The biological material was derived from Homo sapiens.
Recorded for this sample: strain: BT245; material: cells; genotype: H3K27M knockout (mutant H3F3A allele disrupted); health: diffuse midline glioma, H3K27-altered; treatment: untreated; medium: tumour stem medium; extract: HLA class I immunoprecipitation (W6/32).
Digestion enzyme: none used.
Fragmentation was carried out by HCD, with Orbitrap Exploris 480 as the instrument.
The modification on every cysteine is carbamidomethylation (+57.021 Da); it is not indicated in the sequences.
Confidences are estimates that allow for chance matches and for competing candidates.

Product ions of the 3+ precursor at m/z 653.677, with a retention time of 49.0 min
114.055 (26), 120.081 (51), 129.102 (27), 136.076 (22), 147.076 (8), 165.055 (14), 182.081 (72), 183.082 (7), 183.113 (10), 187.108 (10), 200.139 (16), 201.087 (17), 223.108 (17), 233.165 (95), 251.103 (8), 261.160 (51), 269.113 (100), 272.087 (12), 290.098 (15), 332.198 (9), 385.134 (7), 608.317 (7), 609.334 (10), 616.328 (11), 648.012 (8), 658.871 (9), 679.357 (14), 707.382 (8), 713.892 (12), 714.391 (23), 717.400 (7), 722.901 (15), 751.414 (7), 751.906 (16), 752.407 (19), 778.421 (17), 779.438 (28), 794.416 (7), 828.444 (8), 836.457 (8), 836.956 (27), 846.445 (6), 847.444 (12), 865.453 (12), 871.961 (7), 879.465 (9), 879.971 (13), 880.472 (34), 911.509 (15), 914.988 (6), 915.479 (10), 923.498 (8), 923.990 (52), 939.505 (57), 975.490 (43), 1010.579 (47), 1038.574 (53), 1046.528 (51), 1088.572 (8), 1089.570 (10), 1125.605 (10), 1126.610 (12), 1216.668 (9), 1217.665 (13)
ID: [Acetyl]-ASSDIQVKELEKRASGQA (prob. 0.90)
Calculated monoisotopic mass: 1958.0069 Da; Matched intensity: 11%; Bond coverage: 7 of 17; From protein: Stathmin (STMN1, P16949); Species: Homo sapiens; Measured neutral mass: 1958.009 Da; Order not fixed by the main ion series: D4-V7, E9-L10, K12-A18
What each peak is:
b1 114.055
b2 201.087
b4-18 385.134
y13-17^2 713.892
y7 717.400
y15^2 836.457
y8 846.445
y16^2 879.971
y17^2 923.498
y10 1088.572
y10+i 1089.570
y11 1216.668
y11+i 1217.665